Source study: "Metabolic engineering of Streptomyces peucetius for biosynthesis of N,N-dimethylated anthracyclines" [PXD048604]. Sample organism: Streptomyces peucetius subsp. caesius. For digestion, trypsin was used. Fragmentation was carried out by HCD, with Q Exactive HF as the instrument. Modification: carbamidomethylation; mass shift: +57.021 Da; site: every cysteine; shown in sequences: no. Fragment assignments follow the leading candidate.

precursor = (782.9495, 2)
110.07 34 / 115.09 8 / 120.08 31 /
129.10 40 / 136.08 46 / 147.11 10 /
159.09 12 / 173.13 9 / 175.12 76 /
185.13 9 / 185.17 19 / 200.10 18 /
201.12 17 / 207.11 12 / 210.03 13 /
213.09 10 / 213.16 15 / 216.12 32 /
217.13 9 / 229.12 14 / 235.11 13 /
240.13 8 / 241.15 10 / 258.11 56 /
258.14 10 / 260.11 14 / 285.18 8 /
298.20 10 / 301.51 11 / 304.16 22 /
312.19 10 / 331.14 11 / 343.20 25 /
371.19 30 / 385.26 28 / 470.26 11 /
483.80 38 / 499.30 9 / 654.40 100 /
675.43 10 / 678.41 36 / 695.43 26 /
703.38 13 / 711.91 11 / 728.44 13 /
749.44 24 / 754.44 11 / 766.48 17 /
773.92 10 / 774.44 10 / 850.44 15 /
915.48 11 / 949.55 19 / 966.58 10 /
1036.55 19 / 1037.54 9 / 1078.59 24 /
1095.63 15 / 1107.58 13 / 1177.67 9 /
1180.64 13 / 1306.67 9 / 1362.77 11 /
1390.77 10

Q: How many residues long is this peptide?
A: Peptide length = 15 residues.

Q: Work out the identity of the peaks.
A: y1 +R at 175.12, y3 +PL at 385.26, y6 +PGR at 695.43, y7 +A at 766.48, y9 +SL at 966.58, y9(2+) at 483.80, y10 +E at 1095.63, y12(2+) +LV at 654.40, y13(2+) +D at 711.91, b3 +AAD at 258.11, b4 +L at 371.19, b5 +V at 470.26, b12 at 1180.64, b14 +PL at 1390.77, y6-17 at 678.41, y7-17 at 749.44, y10-17 at 1078.59, y11-17 at 1177.67, a2 at 115.09, a4 at 343.20, a14 at 1362.77, precursor-17(2+) at 774.44, int. SL-28 at 173.13, int. LA at 185.13, int. LV-28 at 185.17, int. SL at 201.12, int. LV at 213.16, int. DL at 229.12

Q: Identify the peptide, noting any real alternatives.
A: AADLVESLAPGRPLR
Posterior probability: 99%

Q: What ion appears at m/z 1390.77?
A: m/z 1390.77: b14, the first 14 residues (AADLVESLAPGRPL), charge 1+.